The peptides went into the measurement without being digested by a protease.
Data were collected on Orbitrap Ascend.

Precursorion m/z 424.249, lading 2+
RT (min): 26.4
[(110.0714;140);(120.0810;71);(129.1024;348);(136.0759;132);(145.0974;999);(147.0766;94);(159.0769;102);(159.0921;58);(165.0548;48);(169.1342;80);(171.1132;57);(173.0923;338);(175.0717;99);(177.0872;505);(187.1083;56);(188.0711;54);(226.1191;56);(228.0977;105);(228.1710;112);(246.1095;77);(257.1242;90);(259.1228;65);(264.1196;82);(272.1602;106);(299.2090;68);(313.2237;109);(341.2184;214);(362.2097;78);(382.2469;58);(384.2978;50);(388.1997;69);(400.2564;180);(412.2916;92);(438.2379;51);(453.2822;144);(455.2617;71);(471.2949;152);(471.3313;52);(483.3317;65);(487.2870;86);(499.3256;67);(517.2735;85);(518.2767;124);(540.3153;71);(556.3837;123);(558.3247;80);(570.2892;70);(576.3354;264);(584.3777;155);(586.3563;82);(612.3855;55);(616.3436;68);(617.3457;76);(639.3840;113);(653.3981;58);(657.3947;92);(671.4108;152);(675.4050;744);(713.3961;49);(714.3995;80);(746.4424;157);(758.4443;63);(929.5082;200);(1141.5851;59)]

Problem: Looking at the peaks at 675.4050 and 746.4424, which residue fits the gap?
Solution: Gap of 71.0374 observed, consistent with residue mass 71.0371 for alanine (A).

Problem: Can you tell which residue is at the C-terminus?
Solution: The residue is alanine (A).

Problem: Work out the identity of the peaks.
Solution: 177.0872 y2 +SA, 264.1196 y3 +S, 576.3354 y6 +KAI, 675.4050 y7 +V, 746.4424 y8 +A, 173.0923 b2 +TA, 272.1602 b3 +V, 400.2564 b4 +K, 471.2949 b5 +A, 584.3777 b6 +I, 671.4108 b7 +S, 758.4443 b8 +S, 159.0769 y2-H2O, 246.1095 y3-H2O, 558.3247 y6-H2O, 657.3947 y7-H2O, 382.2469 b4-H2O, 453.2822 b5-H2O, 653.3981 b7-H2O, 145.0974 a2, 556.3837 a6, 147.0766 int. SS-CO, 171.1132 int. AV, 175.0717 int. SS, 228.1710 int. VK, 299.2090 int. AVK, 313.2237 int. KAI, 412.2916 int. VKAI

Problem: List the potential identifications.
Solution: TAVKAISSA (prob. 0.99)